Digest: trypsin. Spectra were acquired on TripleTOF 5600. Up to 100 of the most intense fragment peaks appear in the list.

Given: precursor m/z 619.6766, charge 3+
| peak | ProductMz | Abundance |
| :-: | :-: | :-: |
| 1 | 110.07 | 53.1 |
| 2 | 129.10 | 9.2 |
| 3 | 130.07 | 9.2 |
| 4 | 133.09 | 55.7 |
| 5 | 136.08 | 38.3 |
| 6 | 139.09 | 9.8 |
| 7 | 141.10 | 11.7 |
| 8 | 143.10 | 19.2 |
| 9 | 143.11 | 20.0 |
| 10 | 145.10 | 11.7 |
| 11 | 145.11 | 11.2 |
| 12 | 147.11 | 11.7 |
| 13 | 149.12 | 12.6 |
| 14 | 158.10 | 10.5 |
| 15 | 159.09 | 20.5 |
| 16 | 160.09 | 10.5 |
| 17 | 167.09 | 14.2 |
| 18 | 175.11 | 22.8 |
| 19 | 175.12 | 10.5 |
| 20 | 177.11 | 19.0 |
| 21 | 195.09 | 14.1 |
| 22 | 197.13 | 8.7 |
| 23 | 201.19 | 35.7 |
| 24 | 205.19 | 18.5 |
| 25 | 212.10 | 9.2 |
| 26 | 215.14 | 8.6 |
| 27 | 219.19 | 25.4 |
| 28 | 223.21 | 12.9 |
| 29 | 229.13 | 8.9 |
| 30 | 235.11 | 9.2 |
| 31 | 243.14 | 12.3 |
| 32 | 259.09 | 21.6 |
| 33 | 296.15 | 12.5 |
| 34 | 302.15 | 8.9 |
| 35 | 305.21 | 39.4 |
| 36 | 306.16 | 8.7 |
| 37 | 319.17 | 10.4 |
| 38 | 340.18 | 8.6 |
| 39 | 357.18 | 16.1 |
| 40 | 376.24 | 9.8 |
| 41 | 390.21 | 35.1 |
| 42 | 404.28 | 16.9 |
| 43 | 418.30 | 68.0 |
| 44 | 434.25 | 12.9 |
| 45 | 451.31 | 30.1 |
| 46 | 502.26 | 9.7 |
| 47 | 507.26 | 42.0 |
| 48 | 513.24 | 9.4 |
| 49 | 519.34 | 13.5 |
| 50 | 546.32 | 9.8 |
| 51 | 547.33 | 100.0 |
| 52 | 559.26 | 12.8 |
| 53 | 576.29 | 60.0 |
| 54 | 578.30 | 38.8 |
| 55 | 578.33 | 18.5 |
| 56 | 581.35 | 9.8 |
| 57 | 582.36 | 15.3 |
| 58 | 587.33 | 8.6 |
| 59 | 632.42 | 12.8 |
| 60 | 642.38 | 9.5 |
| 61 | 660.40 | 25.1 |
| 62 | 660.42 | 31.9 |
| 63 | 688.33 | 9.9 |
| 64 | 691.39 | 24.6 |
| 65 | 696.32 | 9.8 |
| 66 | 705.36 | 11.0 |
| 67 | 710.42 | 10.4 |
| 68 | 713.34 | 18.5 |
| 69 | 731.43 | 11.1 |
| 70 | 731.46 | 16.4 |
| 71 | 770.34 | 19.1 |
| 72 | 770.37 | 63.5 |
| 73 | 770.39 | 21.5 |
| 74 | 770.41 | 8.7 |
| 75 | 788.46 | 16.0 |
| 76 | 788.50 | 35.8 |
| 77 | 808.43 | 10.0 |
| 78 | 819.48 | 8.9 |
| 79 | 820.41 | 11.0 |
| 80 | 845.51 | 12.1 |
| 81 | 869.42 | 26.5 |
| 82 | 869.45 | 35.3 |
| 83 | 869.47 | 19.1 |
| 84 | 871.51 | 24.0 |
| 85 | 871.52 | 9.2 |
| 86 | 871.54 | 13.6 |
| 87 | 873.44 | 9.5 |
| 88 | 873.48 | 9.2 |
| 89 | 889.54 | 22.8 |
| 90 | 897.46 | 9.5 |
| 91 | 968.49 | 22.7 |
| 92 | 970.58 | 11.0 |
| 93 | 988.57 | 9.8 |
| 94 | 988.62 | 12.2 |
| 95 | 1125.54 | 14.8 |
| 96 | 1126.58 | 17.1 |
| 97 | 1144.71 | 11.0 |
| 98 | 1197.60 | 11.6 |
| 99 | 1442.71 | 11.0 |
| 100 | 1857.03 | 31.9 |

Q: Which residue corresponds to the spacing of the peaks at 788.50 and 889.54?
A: The interval measures 101.04 and matches threonine (T), residue mass 101.05.

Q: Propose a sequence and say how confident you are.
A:
* [iTRAQ8plex]-LEIAGTVVGHWAGSR (prob. 0.99)

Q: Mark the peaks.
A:
ion	m/z
y3	319.17
y3++	160.09
y4	390.21
y5	576.29
y6	713.34
y6++	357.18
y7	770.37
y8	869.45
y9	968.49
y11	1126.58
y12	1197.60
b1	418.30
b2	547.33
b3	660.42
b4	731.46
b5	788.50
b6	889.54
b9	1144.71
y1-NH3	158.10
y3-NH3	302.15
y5-NH3	559.26
y6-NH3	696.32
b6-H2O	871.52
b7-H2O	970.58
a2	519.34
a3	632.42
prec	1857.03
immonium H	110.07
immonium W	159.09
tag ion	305.21

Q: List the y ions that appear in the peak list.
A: y3, y4, y5, y6, y7, y8, y9, y11 and y12.

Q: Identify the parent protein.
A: Family with sequence similarity 120A (FAM120A, A0ABI7WZ86), residues 898 to 912.